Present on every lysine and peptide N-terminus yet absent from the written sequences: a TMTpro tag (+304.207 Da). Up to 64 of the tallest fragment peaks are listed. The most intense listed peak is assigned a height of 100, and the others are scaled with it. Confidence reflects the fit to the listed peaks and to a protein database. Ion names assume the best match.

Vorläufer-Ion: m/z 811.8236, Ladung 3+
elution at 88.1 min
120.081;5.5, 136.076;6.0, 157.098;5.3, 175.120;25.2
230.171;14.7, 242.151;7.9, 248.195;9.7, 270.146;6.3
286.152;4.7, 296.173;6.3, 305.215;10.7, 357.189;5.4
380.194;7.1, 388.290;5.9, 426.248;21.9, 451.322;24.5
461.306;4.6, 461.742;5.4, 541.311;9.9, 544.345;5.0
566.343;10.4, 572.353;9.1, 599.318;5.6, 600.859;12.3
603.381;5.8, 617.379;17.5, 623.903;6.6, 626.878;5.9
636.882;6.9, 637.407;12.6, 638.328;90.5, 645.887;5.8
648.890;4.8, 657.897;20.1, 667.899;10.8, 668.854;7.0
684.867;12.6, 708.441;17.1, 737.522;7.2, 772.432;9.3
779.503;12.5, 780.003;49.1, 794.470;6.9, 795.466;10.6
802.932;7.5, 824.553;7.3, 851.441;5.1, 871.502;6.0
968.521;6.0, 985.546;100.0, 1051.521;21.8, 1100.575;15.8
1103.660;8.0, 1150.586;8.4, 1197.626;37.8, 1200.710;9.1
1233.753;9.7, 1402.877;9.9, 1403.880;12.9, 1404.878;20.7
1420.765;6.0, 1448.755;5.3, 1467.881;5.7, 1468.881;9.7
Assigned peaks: 451.322 is y1; 637.407 is y2; 708.441 is y3; 1103.660 is y7; 1200.710 is y8; 600.859 is y8^2+; 737.522 is b1; 824.553 is b2; 461.306 is b3^2+; 1233.753 is b6; 617.379 is b6^2+; 544.345 is b5-18^2+; 305.215 is whole tag
Proposed peptide: KSPPSQPPANIAWK
Confidence: secure
Formula: C94[13C]21H184N22[15N]6O28
Calculated mass: 2432.4362 Da
Precursor error: +5.3 ppm
Intensity explained: 17%
Protein match: Contactin-6 (Cntn6, Q9JMB8)
Neutral mass: 2432.449 Da

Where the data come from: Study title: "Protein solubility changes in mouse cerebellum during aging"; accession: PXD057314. Sample source (organism): Mus musculus. Experimental condition: run type: fraction series; material: cerebellum; fraction: 30. Digested with trypsin. MS instrument: Orbitrap Exploris 480 | fragmentation: HCD.